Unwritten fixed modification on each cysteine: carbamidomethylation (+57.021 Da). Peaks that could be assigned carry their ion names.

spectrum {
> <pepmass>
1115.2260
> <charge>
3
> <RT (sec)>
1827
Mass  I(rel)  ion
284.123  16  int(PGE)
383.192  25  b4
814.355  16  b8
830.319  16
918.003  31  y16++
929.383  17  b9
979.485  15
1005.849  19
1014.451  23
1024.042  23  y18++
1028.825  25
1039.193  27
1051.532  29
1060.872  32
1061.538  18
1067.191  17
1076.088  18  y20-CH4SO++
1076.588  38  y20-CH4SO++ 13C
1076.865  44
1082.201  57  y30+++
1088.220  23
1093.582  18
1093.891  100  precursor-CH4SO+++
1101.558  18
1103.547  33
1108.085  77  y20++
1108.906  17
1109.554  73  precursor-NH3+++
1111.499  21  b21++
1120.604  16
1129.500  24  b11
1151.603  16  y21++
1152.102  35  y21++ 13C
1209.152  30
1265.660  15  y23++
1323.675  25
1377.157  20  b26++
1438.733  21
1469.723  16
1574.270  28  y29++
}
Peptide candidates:
1) VPGETNTDDLSPAPDAWSRPDIPLHALAM[+15.9949]LK, 90%
Modified residues: oxidation on M29 | Formula: C147H231N39O48S | Calculated mass: 3342.6554 Da | Explained intensity: 57% | Measured neutral mass: 3342.656 Da

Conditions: Proteins briefly run into SDS-PAGE, excised as a single band, trypsin-digested; peptides analysed by LC-MS/MS on an Orbitrap Astral. Sample conditions: material: biological traces on historical clothing; extract: SDS-PAGE single band, trypsin digest. The protease used was trypsin. MS used: Orbitrap Astral.